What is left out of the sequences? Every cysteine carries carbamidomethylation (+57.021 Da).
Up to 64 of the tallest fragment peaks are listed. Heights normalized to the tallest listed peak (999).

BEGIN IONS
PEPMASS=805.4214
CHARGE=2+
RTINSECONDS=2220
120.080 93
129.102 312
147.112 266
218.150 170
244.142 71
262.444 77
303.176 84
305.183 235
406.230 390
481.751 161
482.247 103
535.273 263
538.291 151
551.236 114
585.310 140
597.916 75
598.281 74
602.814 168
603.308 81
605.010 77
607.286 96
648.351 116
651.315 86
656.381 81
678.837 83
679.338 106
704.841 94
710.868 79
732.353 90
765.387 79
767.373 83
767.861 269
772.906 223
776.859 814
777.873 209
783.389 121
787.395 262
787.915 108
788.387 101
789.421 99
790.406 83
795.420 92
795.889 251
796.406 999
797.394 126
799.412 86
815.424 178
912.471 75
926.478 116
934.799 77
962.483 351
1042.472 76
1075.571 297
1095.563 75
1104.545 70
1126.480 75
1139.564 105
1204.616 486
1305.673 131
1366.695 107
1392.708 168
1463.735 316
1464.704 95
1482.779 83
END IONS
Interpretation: SRNLNVMFIETSAK [99%]
Mods: none
Calculated monoisotopic mass: 1608.8294 Da
Error: -0.7 ppm
Bonds covered: 11 of 13
Measured neutral mass: 1608.828 Da
Residues the ladder does not order: S1-R2, N3-L4
Annotation: 120.080 [imm(F)], 129.102 [y1-H2O], 147.112 [y1], 218.150 [y2], 244.142 [b2], 305.183 [y3], 406.230 [y4], 481.751 [b8++], 535.273 [y5], 538.291 [b9++], 585.310 [b5], 602.814 [b10++], 648.351 [y6], 795.420 [y7], 796.406 [p-H2O++], 797.394 [b7-H2O], 815.424 [b7], 926.478 [y8], 962.483 [b8], 1075.571 [b9], 1139.564 [y10], 1204.616 [b10], 1305.673 [b11], 1366.695 [y12], 1392.708 [b12], 1463.735 [b13]

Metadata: Experimental condition: run type: standard. Spectra were acquired by HCD fragmentation. Sample: chemically synthesised peptides.